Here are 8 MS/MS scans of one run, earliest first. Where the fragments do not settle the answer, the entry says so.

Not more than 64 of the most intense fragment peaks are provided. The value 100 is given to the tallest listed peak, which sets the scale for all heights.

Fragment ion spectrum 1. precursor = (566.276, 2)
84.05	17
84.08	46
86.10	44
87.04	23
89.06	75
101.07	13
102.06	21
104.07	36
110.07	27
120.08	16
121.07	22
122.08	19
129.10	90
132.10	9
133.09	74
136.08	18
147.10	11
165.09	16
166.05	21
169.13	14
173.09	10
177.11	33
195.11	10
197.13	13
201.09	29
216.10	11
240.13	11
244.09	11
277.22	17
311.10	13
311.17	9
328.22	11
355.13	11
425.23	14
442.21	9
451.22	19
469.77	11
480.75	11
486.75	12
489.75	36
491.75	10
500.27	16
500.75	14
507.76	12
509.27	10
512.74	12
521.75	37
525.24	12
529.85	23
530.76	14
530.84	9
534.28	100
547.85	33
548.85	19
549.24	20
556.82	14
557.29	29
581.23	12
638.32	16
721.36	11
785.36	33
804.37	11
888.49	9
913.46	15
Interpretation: [-17.0265]-QEQRIM[+15.9949]KEA
Reliability: 70%
Competing matches: other [30%]
Peak identities: 534.28 (precursor-64^2+), 84.08 (K-17 immonium), 86.10 (L/I immonium), 521.75 (b8^2+), 785.36 (b6), 201.09 (y2-18), 102.06 (E immonium), 84.05 (a1), 638.32 (b5), 913.46 (b7), 101.07 (Q immonium), 512.74 (b8-18^2+), 525.24 (b4), 721.36 (b6-64)

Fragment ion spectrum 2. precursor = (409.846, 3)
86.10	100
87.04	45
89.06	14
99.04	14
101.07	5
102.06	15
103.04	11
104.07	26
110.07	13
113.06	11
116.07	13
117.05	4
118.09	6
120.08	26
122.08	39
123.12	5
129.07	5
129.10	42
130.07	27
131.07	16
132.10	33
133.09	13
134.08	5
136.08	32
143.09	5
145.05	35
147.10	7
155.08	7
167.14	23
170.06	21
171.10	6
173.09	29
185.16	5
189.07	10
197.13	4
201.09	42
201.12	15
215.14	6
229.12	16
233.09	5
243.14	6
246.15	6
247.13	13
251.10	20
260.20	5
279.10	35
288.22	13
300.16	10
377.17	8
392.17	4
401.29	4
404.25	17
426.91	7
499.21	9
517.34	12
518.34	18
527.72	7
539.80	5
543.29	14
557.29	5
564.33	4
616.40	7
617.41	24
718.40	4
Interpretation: no peptide assigned

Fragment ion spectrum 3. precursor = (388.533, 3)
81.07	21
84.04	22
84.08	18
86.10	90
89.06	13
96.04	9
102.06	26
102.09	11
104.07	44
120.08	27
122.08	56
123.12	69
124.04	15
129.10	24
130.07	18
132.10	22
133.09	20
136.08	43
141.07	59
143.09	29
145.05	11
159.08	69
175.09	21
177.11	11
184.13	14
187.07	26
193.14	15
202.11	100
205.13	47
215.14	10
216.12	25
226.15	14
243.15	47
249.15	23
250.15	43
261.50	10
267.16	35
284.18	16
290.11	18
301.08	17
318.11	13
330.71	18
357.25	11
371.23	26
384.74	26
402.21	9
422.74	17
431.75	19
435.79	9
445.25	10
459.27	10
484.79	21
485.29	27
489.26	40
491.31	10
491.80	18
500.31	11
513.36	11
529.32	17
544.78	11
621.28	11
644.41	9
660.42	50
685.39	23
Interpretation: unknown

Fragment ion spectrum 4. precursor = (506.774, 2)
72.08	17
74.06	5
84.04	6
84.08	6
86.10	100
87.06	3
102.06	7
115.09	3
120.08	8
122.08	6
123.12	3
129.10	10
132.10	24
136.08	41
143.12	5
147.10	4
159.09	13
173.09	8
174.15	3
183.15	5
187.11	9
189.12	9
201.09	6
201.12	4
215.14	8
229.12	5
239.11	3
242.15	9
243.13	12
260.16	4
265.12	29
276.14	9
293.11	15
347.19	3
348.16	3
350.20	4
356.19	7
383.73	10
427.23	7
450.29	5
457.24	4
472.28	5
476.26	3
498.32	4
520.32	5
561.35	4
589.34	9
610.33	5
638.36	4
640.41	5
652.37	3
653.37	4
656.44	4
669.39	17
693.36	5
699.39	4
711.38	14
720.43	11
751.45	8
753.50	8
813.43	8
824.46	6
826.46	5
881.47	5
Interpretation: unknown

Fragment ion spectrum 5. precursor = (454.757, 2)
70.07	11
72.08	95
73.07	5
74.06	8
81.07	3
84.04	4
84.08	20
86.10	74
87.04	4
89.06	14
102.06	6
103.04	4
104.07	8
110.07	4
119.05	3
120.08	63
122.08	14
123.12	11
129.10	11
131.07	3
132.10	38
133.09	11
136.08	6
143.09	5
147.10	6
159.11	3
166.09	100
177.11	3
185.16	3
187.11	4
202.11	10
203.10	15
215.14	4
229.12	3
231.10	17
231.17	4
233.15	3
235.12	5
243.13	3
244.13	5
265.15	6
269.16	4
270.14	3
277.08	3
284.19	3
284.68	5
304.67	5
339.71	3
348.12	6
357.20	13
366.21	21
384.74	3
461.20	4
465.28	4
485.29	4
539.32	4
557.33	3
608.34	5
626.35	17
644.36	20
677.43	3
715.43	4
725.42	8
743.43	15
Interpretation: unidentified

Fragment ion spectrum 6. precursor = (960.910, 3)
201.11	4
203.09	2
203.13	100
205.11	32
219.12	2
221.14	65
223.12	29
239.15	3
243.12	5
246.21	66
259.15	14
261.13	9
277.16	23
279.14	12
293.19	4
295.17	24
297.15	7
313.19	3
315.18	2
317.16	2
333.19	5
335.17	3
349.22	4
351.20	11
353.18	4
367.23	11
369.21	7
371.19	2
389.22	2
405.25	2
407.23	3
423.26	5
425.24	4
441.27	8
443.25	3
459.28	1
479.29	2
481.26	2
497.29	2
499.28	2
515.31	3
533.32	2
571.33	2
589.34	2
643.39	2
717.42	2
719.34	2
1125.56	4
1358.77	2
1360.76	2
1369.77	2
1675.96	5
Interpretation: none found

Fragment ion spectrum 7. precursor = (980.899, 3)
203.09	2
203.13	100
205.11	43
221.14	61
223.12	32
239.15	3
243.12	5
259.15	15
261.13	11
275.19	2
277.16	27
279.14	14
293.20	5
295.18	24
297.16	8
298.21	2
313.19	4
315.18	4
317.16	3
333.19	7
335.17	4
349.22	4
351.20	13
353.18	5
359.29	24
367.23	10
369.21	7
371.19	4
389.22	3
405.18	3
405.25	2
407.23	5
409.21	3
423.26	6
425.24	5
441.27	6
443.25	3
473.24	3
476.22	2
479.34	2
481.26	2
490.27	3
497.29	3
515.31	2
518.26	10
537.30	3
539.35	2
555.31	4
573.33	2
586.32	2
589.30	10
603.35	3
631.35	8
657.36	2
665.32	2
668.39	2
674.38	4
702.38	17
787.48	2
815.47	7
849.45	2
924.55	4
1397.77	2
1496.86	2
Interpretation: no peptide assigned

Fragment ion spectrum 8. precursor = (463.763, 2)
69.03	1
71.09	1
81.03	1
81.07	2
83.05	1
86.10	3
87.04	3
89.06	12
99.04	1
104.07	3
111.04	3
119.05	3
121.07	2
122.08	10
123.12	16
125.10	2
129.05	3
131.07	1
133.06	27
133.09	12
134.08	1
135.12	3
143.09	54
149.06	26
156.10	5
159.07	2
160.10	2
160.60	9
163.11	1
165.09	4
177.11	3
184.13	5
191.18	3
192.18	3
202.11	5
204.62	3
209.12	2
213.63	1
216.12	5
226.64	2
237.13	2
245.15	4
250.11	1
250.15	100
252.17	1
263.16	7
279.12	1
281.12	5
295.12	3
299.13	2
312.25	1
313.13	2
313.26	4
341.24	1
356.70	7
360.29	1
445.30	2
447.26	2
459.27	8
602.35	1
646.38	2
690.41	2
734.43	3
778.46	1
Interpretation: unidentified

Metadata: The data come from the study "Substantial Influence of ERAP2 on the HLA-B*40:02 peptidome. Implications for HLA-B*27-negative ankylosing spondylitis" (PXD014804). The origin of the sample is Homo sapiens. The sample: strain: HMy2.C1R transfected with HLA-B*40:02; material: B lymphoblastoid cells; extract: HLA class I-bound peptides (W6/32 immunoaffinity, acid elution). Digestion enzyme: none used. Instrument and fragmentation method: Q Exactive, HCD.